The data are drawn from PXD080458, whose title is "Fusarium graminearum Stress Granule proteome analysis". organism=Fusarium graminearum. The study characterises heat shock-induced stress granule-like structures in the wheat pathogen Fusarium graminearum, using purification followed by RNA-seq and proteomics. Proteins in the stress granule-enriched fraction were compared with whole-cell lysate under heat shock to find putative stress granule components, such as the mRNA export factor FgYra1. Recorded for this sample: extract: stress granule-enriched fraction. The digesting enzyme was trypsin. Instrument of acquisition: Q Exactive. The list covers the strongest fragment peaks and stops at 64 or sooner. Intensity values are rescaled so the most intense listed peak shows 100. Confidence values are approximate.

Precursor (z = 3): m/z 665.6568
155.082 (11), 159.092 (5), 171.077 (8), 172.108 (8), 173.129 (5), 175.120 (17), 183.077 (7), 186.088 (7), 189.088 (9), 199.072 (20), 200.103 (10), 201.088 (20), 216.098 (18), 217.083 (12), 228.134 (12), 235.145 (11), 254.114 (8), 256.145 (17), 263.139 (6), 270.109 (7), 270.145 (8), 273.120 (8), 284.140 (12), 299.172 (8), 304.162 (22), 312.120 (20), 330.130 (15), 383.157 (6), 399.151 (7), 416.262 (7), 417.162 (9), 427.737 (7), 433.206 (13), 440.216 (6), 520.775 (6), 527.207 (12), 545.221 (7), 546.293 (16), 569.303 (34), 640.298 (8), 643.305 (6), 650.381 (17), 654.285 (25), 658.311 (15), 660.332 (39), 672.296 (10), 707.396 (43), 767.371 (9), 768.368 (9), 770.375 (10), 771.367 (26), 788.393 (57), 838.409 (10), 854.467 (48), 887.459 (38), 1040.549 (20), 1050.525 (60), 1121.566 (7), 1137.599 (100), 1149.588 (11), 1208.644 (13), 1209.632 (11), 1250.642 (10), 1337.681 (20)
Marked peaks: 175.120: y1 +R; 304.162: y2 +E; 433.206: y3 +E; 546.293: y4 +L; 660.332: y5 +N; 788.393: y6 +Q; 887.459: y7 +V; 1050.525: y8 +Y; 1149.588: y9 +V; 1250.642: y10 +T; 1337.681: y11 +S; 201.088: b2 +[Acetyl]-AS; 330.130: b3 +E; 417.162: b4 +S; 545.221: b5 +Q; 658.311: b6 +I; 643.305: y5-NH3; 770.375: y6-H2O; 771.367: y6-NH3; 183.077: b2-H2O; 312.120: b3-H2O; 399.151: b4-H2O; 527.207: b5-H2O; 640.298: b6-H2O; 171.077: int(ST-H2O); 189.088: int(ST); 199.072: int(SE-H2O); 216.098: int(SQ); 217.083: int(SE); 228.134: int(VQ); 235.145: int(VY-CO); 263.139: int(VY)
Peptide matches:
1. [Acetyl]-ASESQISTVYVQNLEER (confidence 90%)
Modified residues: acetylation on the N-terminus
Calculated mass: 1993.9593 Da
Backbone bonds with an ion: 15 of 16
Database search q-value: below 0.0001
Species: Gibberella zeae
Order not shown by the fragments: A1-S2